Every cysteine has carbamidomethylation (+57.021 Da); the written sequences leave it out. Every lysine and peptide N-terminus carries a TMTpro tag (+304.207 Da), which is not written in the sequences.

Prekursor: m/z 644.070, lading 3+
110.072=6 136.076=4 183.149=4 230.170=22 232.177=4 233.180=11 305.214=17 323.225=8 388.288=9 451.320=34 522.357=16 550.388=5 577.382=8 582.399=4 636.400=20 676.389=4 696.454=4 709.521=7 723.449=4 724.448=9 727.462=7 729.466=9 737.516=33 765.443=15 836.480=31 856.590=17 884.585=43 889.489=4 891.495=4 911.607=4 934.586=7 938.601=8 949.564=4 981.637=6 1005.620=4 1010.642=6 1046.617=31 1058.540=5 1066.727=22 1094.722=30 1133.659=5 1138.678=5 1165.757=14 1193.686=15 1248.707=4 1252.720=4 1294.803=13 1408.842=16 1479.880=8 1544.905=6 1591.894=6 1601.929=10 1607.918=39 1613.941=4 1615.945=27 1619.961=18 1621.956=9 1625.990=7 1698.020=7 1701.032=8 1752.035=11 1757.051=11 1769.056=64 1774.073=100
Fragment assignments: 451.320 y1, 522.357 y2, 636.400 y3, 765.443 y4, 836.480 y5, 949.564 y6, 1046.617 y7, 1193.686 y8, 737.516 b1, 884.585 b2, 981.637 b3, 1094.722 b4, 1165.757 b5, 1294.803 b6, 1408.842 b7, 1479.880 b8, 709.521 a1, 856.590 a2, 1066.727 a4, 305.214 intact tag
Candidate: KFPIAENAK [0.99]
PTMs: only the fixed ones; Calculated mass: 1929.1869 Da; Intensity explained: 44%; Cleavages seen: 8 of 8; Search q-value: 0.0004; Protein match: Nicotinamide phosphoribosyltransferase (NAMPT, A0A9F2R933); Protein's organism: Python bivittatus; Precursor neutral mass: 1929.188 Da

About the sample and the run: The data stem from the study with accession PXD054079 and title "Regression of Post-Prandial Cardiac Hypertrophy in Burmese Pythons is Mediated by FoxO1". The sample comes from Python bivittatus. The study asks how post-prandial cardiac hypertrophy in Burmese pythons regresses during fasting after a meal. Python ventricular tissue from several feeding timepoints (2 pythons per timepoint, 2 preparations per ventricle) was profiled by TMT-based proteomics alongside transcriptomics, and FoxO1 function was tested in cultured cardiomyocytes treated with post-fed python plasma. The sample: material: heart ventricle tissue; mixed: pooled feeding timepoints (TMT multiplex). Proteins were digested with trypsin. Run on Q Exactive HF-X. Peaks come from MaxQuant's processed lists, in which most multiply charged fragments are given as 1+.